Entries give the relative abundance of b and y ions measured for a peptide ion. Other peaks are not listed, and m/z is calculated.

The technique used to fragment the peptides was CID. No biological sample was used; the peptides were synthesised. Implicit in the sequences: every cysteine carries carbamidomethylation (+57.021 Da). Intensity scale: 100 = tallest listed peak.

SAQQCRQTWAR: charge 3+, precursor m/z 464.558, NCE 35
* 159.076 10 [b2]
* 175.119 2 [y1]
* 246.156 3 [y2]
* 287.135 4 [b3]
* 366.166 7 [b6++]
* 409.225 13 [y6++]
* 415.194 4 [b4]
* 430.196 10 [b7++]
* 432.235 14 [y3]
* 480.719 9 [b8++]
* 489.240 33 [y7++]
* 533.283 8 [y4]
* 553.270 48 [y8++]
* 573.759 3 [b9++]
* 575.224 2 [b5]
* 609.278 17 [b10++]
* 617.299 100 [y9++]
* 652.817 6 [y10++]
* 661.342 4 [y5]

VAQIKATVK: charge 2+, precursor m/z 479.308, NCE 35
* 147.113 7 [y1]
* 171.113 10 [b2]
* 246.181 3 [y2]
* 299.171 23 [b3]
* 347.229 5 [y3]
* 394.255 35 [y7++]
* 412.255 12 [b4]
* 418.266 20 [y4]
* 429.774 100 [y8++]
* 540.350 2 [b5]
* 546.361 35 [y5]
* 611.388 4 [b6]
* 659.445 46 [y6]
* 712.435 6 [b7]
* 787.504 27 [y7]
* 811.504 12 [b8]
* 858.541 5 [y8]

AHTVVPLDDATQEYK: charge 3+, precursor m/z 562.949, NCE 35
* 209.103 3 [b2]
* 303.174 43 [b6++]
* 310.151 27 [b3]
* 334.666 7 [y5++]
* 359.716 27 [b7++]
* 370.185 7 [y6++]
* 409.219 7 [b4]
* 417.229 23 [b8++]
* 427.698 13 [y7++]
* 439.219 17 [y3]
* 474.743 27 [b9++]
* 485.212 40 [y8++]
* 508.288 97 [b5]
* 510.261 90 [b10++]
* 567.277 3 [y4]
* 590.280 63 [y10++]
* 605.341 7 [b6]
* 624.815 20 [b12++]
* 668.325 80 [y5]
* 689.348 47 [y12++]
* 718.425 33 [b7]
* 739.362 20 [y6]
* 770.868 100 [b14++]
* 833.452 20 [b8]
* 854.389 27 [y7]
* 948.479 10 [b9]
* 969.416 40 [y8]
* 1019.516 3 [b10]

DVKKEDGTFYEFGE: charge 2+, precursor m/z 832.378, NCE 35
* 343.198 1 [b3]
* 352.150 16 [y3]
* 471.293 4 [b4]
* 481.193 5 [y4]
* 510.753 3 [b9++]
* 592.285 4 [b10++]
* 600.335 14 [b5]
* 644.256 15 [y5]
* 656.806 8 [b11++]
* 661.283 3 [y11++]
* 715.362 61 [b6]
* 725.330 34 [y12++]
* 730.341 27 [b12++]
* 758.851 22 [b13++]
* 772.384 14 [b7]
* 774.864 100 [y13++]
* 791.325 14 [y6]
* 873.431 18 [b8]
* 892.372 7 [y7]
* 949.394 26 [y8]
* 1020.500 32 [b9]
* 1064.421 5 [y9]
* 1183.563 27 [b10]
* 1193.463 5 [y10]
* 1312.606 30 [b11]
* 1321.558 14 [y11]
* 1449.653 3 [y12]

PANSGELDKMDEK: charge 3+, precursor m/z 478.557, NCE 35
* 147.113 2 [y1]
* 169.097 5 [b2]
* 276.155 35 [y2]
* 283.140 3 [b3]
* 325.663 5 [y5++]
* 370.172 3 [b4]
* 383.176 3 [y6++]
* 391.182 2 [y3]
* 439.718 12 [y7++]
* 456.725 9 [b9++]
* 504.239 2 [y8++]
* 522.223 7 [y4]
* 532.750 6 [y9++]
* 556.236 10 [b6]
* 576.266 7 [y10++]
* 579.758 100 [b11++]
* 633.288 63 [y11++]
* 644.280 7 [b12++]
* 650.318 4 [y5]
* 669.320 53 [b7]
* 765.345 3 [y6]
* 784.347 7 [b8]
* 912.442 1 [b9]

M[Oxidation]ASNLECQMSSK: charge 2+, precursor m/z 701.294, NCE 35
* 219.080 15 [b2]
* 234.145 8 [y2]
* 306.112 5 [b3]
* 321.177 28 [y3]
* 370.657 3 [y6++]
* 420.155 13 [b4]
* 435.178 1 [y7++]
* 452.217 28 [y4]
* 491.720 3 [y8++]
* 533.239 78 [b5]
* 548.742 3 [y9++]
* 580.276 26 [y5]
* 592.258 17 [y10++]
* 627.776 8 [y11++]
* 662.281 24 [b6]
* 740.307 67 [y6]
* 822.312 7 [b7]
* 869.349 100 [y7]
* 950.371 9 [b8]
* 982.433 33 [y8]
* 1081.411 21 [b9]
* 1096.476 46 [y9]
* 1168.443 11 [b10]
* 1183.508 57 [y10]
* 1254.545 4 [y11]
* 1255.475 10 [b11]